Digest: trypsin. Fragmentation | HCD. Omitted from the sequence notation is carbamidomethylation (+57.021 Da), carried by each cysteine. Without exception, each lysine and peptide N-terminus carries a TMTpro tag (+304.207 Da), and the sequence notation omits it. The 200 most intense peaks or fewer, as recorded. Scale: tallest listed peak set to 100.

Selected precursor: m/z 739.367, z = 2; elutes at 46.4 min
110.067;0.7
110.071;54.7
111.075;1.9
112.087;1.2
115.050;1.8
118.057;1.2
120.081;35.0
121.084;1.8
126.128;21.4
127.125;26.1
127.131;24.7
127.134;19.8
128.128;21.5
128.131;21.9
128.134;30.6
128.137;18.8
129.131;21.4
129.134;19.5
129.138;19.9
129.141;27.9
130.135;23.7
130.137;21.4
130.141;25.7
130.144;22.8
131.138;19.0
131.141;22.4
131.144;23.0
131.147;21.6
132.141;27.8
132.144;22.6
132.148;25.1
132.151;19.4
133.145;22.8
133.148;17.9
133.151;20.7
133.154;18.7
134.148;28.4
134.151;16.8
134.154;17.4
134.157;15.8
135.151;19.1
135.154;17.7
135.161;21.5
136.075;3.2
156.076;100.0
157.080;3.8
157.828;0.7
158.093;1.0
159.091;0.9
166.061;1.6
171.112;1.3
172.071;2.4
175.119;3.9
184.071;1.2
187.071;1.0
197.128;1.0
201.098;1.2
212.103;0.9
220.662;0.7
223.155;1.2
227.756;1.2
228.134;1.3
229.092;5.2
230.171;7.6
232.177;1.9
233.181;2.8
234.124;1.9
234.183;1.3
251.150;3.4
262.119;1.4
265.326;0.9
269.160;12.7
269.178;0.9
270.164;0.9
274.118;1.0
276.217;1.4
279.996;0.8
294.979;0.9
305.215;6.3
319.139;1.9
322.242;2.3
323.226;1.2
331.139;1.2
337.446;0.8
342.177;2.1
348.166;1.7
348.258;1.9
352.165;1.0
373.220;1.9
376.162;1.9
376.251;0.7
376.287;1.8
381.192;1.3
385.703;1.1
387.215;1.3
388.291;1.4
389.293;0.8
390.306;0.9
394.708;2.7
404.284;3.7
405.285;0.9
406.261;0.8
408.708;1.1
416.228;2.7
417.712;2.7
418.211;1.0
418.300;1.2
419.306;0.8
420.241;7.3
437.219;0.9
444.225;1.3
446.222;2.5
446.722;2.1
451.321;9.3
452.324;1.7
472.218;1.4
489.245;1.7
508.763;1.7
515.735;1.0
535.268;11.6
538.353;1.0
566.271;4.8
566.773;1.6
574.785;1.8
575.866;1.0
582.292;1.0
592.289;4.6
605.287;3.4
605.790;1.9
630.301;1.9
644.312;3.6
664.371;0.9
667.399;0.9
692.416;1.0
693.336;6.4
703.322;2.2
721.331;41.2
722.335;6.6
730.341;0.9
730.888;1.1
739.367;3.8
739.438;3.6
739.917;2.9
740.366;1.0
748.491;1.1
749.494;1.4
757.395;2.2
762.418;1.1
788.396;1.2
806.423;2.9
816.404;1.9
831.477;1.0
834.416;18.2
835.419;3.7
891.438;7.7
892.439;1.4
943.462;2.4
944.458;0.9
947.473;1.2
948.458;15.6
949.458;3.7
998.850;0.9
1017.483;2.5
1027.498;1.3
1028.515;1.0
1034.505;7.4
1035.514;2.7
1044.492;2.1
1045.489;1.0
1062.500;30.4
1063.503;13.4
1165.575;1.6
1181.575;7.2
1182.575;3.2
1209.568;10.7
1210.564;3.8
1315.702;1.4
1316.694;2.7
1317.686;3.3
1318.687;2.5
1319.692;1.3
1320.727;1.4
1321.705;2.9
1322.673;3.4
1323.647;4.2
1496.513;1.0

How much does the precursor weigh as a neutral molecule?
The m/z less the proton mass (1.00728), all multiplied by 2, is 1476.719 Da.

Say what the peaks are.
156.076: y1 +H | 269.160: y2 +L | 416.228: y3 +F | 644.312: y6 +GGN | 757.395: y7 +L | 943.462: y9 +GE | 420.241: b1 +D | 535.268: b2 +D | 592.289: b3 +G | 721.331: b4 +E | 834.416: b5 +L | 891.438: b6 +G | 948.458: b7 +G | 1062.500: b8 +N | 1209.568: b9 +F | 251.150: y2-H2O | 703.322: b4-H2O | 816.404: b5-H2O | 1044.492: b8-H2O | 693.336: a4 | 806.423: a5 | 1034.505: a8 | 1181.575: a9 | 739.367: precursor++ | 115.050: internal-GG | 171.112: internal-LG | 172.071: internal-GN | 187.071: internal-GE | 228.134: internal-LGG | 229.092: internal-GGN | 234.124: internal-NF-CO | 262.119: internal-NF | 319.139: internal-GNF | 342.177: internal-LGGN | 376.162: internal-GGNF | 110.071: Imm-H | 120.081: Imm-F | 305.215: tag ion | 126.128: reporter | 127.125: reporter | 127.131: reporter | 127.134: reporter | 128.128: reporter | 128.131: reporter | 128.134: reporter | 128.137: reporter | 129.131: reporter | 129.134: reporter | 129.138: reporter | 129.141: reporter | 130.135: reporter | 130.137: reporter | 130.141: reporter | 130.144: reporter | 131.138: reporter | 131.141: reporter | 131.144: reporter | 131.147: reporter | 132.141: reporter | 132.144: reporter | 132.148: reporter | 132.151: reporter | 133.145: reporter | 133.148: reporter | 133.151: reporter | 133.154: reporter | 134.148: reporter | 134.151: reporter | 134.154: reporter | 134.157: reporter | 135.151: reporter | 135.154: reporter | 135.161: reporter | 111.075: Imm-H M+1 | 121.084: Imm-F M+1 | 157.080: y1 M+1 | 270.164: y2 M+1 | 722.335: b4 M+1 | 835.419: b5 M+1 | 892.439: b6 M+1 | 944.458: y9 M+1 | 949.458: b7 M+1 | 1035.514: a8 M+1 | 1045.489: b8-H2O M+1 | 1063.503: b8 M+1 | 1182.575: a9 M+1 | 1210.564: b9 M+1

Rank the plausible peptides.
DDGELGGNFLH
Estimated confidence: very strong, 99%
Alternatives: none in contention

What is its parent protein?
Single-stranded DNA-binding protein 3 (SSBP3, Q9BWW4), residues 363 to 373.

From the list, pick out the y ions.
y1, y2, y3, y6, y7 and y9.

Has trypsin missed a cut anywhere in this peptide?
There are none.